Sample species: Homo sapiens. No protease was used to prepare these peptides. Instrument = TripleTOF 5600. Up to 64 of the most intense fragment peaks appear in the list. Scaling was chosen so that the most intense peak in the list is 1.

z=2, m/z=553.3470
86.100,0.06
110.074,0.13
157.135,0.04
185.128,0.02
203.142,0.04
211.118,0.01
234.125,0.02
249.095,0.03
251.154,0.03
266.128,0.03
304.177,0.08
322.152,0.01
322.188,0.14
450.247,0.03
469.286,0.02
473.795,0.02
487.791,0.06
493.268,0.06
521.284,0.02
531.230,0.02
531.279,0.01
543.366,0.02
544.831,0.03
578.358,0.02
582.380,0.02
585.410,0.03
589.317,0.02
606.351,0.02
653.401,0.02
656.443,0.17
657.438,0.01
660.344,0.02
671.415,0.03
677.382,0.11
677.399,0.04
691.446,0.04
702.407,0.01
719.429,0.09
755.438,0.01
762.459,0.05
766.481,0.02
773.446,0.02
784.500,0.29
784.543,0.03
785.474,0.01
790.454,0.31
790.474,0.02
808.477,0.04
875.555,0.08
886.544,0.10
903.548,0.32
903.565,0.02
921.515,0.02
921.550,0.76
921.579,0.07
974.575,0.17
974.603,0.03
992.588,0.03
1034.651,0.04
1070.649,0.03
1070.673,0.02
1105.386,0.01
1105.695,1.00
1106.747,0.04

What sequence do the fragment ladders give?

For precursor m/z 553.3470 and charge 2+: neutral mass 1104.679 Da.

The y series is read from the C-terminus and starts from water plus a proton (19.018):
y2 203.142: +184.124 = a gap that fits A + L/I (order open)
y(n) 585.410: +382.268 = a stretch of undetermined residues
y(n) 656.443: +71.033 = A
y(n) 784.500: +128.057 = Q
y(n) 921.550: +137.050 = H
y(n) 1034.651: +113.101 = L/I
Subtracting the last y ion from MH+: 71.04 = A

The b ladder begins at 1.007 (a proton) and is read from the N-terminus:
b2 185.128: +184.121 = a gap that fits A + L/I (order open)
b3 322.188: +137.060 = H
b4 450.247: +128.059 = Q
b5 521.284: +71.037 = A
b6 677.382: +156.098 = R
b7 790.474: +113.092 = L/I
b8 903.548: +113.074 = L/I
b9 974.603: +71.055 = A
From the last b ion to the whole peptide (MH+ - H2O): 113.07 = L/I

Assigned peptide ALHQARLLAL, theoretical mass 1104.677 Da. The ladders do not distinguish L from I.

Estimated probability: 0.99
Assigned peaks: 921.550: y8 | 903.548: b8 | 784.500: y7 | 656.443: y6 | 322.188: b3 | 110.074: immonium H | 677.382: b6 | 875.555: a8 | 304.177: b3-H2O | 487.791: b9++ | 157.135: a2 | 203.142: y2 | 1034.651: y9 | 450.247: b4 | 585.410: y5 | 544.831: p-NH3++ | 974.603: b9 | 773.446: b7-NH3 | 185.128: b2 | 790.474: b7 | 521.284: b5 | 469.286: QARL internal